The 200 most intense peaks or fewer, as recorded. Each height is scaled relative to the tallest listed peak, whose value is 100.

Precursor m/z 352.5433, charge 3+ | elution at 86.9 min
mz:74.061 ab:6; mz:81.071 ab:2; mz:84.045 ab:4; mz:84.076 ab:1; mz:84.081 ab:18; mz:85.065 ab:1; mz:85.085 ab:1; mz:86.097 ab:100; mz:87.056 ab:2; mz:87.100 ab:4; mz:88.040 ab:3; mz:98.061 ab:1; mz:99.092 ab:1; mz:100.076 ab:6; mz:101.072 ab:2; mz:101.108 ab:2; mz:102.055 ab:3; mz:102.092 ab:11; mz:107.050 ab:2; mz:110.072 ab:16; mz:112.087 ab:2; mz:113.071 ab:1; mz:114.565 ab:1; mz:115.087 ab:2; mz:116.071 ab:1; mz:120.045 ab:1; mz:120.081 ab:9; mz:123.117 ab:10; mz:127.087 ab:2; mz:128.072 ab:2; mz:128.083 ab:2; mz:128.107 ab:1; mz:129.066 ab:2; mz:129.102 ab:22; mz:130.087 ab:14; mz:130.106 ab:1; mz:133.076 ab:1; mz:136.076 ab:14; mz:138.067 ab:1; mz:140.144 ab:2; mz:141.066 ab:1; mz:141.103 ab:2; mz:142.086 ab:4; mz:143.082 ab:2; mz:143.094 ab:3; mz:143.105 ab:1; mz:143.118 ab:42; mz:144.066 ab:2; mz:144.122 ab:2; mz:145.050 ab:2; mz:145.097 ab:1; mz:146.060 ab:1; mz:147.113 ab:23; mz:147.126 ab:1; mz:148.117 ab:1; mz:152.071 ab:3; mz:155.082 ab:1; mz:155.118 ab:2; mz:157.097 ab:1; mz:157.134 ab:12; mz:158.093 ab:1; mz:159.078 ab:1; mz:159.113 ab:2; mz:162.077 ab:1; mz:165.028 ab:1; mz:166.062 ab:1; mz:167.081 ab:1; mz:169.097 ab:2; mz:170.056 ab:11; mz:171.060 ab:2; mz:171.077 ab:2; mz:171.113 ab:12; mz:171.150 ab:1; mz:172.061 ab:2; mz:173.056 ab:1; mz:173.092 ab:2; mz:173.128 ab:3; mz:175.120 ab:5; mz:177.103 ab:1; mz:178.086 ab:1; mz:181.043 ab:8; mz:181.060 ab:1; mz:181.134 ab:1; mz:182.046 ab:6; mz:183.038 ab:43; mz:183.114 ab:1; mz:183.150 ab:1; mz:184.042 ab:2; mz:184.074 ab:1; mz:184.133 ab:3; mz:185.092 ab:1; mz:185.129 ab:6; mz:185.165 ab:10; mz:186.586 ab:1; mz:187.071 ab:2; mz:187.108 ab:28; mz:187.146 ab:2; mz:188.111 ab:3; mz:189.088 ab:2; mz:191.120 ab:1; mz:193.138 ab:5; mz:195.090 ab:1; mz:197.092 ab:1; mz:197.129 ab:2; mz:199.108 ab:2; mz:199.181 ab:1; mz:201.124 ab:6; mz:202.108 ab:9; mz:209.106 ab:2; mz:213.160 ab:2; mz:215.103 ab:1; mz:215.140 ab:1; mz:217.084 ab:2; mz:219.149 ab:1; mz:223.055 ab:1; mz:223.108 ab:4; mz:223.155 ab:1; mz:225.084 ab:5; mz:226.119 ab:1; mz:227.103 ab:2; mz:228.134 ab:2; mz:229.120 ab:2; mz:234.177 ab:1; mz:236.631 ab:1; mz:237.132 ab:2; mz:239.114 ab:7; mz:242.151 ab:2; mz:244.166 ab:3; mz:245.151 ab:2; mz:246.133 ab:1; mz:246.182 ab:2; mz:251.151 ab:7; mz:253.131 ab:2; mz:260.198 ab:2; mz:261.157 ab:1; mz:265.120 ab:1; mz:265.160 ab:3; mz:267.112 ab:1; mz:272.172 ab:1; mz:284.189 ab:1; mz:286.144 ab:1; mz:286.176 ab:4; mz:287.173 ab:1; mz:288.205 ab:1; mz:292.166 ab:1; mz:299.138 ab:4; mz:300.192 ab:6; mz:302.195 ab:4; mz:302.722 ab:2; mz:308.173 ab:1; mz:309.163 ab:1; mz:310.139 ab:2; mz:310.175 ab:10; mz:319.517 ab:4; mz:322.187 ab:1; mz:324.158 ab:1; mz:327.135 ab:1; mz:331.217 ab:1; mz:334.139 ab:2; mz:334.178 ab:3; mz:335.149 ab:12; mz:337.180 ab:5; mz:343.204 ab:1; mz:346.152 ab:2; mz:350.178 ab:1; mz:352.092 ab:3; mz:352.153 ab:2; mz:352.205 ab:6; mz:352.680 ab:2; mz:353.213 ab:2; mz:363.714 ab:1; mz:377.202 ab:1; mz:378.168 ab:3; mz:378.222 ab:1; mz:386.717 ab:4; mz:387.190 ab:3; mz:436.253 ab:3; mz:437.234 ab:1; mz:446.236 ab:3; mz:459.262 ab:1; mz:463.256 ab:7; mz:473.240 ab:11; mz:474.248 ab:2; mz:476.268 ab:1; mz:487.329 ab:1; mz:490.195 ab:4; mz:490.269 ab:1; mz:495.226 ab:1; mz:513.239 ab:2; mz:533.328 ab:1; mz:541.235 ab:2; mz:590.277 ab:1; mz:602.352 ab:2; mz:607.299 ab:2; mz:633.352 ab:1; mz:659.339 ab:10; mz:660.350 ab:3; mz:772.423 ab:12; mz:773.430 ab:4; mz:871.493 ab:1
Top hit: LAVLK[Carboxymethyl]YYK
Reliability: leaning
Labelled peaks:
74.061: y1++
84.081: immonium K-NH3
85.085: immonium K-NH3 13C
86.097: immonium L/I
87.100: immonium L/I 13C
101.108: immonium K
129.102: y1-H2O
130.087: y1-NH3
130.106: y1-H2O 13C
136.076: immonium Y
147.113: y1
148.117: y1 13C
157.134: a2
185.129: b2
292.166: y2-H2O
310.175: y2
386.717: y5++
436.253: y6++
463.256: y7-NH3++
473.240: y3
474.248: y3 13C
513.239: int K[Carboxymethyl]YY
659.339: y4
772.423: y5
773.430: y5 13C
871.493: y6

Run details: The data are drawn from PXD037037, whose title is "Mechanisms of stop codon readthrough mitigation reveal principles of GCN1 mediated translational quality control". Organisms in this study: Caenorhabditis elegans and Homo sapiens. Proteins were proteolysed with trypsin. How were the spectra acquired? On Q Exactive HF, using HCD.